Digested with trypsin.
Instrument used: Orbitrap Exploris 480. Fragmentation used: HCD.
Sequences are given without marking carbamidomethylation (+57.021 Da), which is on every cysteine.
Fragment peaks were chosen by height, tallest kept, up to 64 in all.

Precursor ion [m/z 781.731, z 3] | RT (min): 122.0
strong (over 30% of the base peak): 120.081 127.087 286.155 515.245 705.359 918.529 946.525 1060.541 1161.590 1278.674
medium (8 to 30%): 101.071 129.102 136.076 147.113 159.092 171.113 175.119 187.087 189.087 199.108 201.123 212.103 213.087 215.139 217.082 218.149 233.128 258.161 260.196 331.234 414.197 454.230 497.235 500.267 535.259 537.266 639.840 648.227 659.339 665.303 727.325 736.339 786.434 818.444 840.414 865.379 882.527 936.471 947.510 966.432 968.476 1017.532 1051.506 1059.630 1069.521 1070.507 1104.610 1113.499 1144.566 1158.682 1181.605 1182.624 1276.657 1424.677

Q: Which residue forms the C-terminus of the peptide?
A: K, that is, lysine.

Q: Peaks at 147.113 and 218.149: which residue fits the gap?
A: The separation is 71.036, consistent with alanine (A) at residue mass 71.037.

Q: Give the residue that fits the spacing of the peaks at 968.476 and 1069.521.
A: The gap amounts to 101.045; the matching residue is threonine (T) at residue mass 101.048.

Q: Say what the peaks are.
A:
101.071 → imm. Q
129.102 → y1-H2O
147.113 → y1
171.113 → a2
199.108 → b2
201.123 → y2-NH3
218.149 → y2
331.234 → y3
414.197 → b4
454.230 → internal PDIQ
497.235 → b5-H2O
515.245 → b5
705.359 → y6
727.325 → b7
818.444 → y7
840.414 → b8
968.476 → b9
1051.506 → b10-H2O
1060.541 → y9
1069.521 → b10
1144.566 → y10-NH3
1161.590 → y10

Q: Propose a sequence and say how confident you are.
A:
1. PTSQTPDIQTLTNQINEMLAK, 0.99
Likely also present: DTPGFYLQPTLFTEATNQM[Oxidation]R [z=3] - y1 175.119, b2 217.082, y5 665.303, y6 736.339, y7 865.379, y8 966.432, y9 1113.499, y12 1424.677